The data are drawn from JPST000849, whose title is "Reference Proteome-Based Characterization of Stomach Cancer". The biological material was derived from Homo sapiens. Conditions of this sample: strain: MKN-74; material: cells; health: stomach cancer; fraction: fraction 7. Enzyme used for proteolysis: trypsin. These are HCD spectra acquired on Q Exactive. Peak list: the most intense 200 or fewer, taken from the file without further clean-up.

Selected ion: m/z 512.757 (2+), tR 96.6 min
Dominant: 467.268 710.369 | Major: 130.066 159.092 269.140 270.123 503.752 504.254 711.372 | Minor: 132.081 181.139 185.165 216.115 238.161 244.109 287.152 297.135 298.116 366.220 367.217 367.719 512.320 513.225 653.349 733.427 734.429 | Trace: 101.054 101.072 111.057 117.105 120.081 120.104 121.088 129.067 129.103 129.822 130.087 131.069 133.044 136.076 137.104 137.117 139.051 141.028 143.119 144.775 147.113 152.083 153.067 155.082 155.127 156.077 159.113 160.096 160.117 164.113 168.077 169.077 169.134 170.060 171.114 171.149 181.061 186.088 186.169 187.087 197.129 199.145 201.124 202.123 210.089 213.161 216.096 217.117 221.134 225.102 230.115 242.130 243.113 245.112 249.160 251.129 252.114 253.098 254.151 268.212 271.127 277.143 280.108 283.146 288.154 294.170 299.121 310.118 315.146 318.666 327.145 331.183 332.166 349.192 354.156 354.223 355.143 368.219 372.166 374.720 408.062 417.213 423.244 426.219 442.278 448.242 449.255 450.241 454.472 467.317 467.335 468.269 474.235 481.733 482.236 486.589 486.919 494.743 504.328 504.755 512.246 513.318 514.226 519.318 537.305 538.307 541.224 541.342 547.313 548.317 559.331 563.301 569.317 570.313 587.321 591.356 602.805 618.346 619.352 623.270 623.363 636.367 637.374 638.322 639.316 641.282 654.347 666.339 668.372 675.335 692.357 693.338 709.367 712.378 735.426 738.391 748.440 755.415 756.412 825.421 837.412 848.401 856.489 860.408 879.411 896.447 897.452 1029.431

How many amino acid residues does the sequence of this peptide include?
8 residues long.

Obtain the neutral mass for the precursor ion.
The expression (m/z − 1.00728) × 2 evaluates to 1023.499 Da.

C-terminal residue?
Arginine, written R.

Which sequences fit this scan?
QWGWTQGR[+6.0201] [99%]

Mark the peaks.
101.072 → a1
159.092 → imm(W)
160.096 → imm(W) isotope
164.113 → y1-NH3
181.139 → y1
186.088 → int. QG
216.115 → int. WG-CO
217.117 → int. WG-CO isotope
221.134 → y2-NH3
230.115 → int. TQ
238.161 → y2
244.109 → int. WG
287.152 → a2
288.154 → a2 isotope
297.135 → b2-H2O
298.116 → b2-NH3
299.121 → b2-NH3 isotope
315.146 → b2
318.666 → y5-NH3^2
349.192 → y3-NH3
354.156 → b3-H2O
355.143 → b3-NH3
366.220 → y3
372.166 → b3
449.255 → y4-H2O
450.241 → y4-NH3
467.268 → y4
468.269 → y4 isotope
503.752 → parent-H2O^2
504.254 → parent-H2O^2 isotope
504.755 → parent-H2O^2 2nd isotope
541.224 → b4-NH3
641.282 → b5-H2O
653.349 → y5
654.347 → y5 isotope
692.357 → y6-H2O
693.338 → y6-NH3
710.369 → y6
711.372 → y6 isotope
712.378 → y6 2nd isotope
896.447 → y7
897.452 → y7 isotope

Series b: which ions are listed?
b2 and b3.

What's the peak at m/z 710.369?
The m/z 710.369 peak is y6, meaning the last 6 residues (GWTQGR), charge 1+.